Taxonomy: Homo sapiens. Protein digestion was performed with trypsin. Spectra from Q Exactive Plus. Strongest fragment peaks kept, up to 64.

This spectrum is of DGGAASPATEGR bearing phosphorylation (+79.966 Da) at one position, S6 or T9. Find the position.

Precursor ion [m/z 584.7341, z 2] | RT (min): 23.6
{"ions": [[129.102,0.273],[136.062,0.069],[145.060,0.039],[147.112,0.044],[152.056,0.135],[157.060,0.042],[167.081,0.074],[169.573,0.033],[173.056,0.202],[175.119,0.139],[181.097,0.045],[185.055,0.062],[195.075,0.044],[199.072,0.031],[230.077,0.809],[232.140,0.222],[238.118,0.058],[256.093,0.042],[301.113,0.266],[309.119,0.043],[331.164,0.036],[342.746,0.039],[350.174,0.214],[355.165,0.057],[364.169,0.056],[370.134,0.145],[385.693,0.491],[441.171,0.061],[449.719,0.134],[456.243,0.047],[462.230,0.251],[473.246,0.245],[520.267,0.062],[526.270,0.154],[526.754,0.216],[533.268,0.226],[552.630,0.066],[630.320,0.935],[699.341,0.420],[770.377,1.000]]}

Assigned site S6: DGGAAS[Phospho]PATEGR. S6 fits y4 at 462.230, y5 at 533.268 and y6 at 630.320; the alternative, T9, fails to.

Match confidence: 99%
Fragment matches:
145.060,a2
173.056,b2
175.119,y1
230.077,b3
232.140,y2
301.113,b4
350.174,y7-H3PO4²⁺
385.693,y8-H3PO4²⁺
441.171,b6-H3PO4
449.719,y10-H3PO4²⁺
462.230,y4
533.268,y5
630.320,y6
699.341,y7-H3PO4
770.377,y8-H3PO4